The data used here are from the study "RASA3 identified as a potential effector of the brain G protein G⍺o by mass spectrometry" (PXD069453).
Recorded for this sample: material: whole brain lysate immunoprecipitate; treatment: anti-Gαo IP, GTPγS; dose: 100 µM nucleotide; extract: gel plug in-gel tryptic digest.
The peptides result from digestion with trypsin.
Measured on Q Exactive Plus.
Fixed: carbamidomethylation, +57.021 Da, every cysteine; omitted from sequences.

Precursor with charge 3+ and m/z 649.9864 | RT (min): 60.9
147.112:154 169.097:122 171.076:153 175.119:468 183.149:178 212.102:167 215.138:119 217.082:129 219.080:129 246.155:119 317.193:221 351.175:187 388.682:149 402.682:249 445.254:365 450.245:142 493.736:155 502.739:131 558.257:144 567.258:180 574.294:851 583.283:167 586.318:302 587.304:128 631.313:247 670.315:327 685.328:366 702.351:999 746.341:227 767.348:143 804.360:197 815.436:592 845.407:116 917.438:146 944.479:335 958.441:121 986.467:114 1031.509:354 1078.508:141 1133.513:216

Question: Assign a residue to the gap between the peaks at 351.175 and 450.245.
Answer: The peaks are 99.070 apart, matching valine (V) with residue mass 99.068.

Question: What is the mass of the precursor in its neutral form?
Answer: The value is 1946.937 Da, the product of (m/z − 1.00728) and 3.

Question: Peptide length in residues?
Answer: It contains 17 residues.

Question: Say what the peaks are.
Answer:
175.119,y1 +R
246.155,y2 +A
317.193,y3 +A
445.254,y4 +Q
574.294,y5 +E
702.351,y6 +Q
815.436,y7 +L
944.479,y8 +E
1031.509,y9 +S
351.175,b3 +VNH
450.245,b4 +V
587.304,b5 +H
804.360,b7 +GC
402.682,b7²⁺
917.438,b8 +L
502.739,b9²⁺ +S
1133.513,b10 +E
567.258,b10²⁺
685.328,y6-NH3
986.467,b9-H2O
493.736,b9-H2O²⁺
558.257,b10-H2O²⁺
217.082,int SE

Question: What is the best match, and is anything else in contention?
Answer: VNHVHGCLSELQEQAAR, probability 99%

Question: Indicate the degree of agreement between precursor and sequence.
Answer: The m/z calculates to 649.9866, so the error is -0.4 ppm.

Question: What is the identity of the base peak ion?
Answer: The m/z 702.351 peak is y6, meaning the last 6 residues (QEQAAR), charge 1+.

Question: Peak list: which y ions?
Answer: y1, y2, y3, y4, y5, y6, y7, y8 and y9.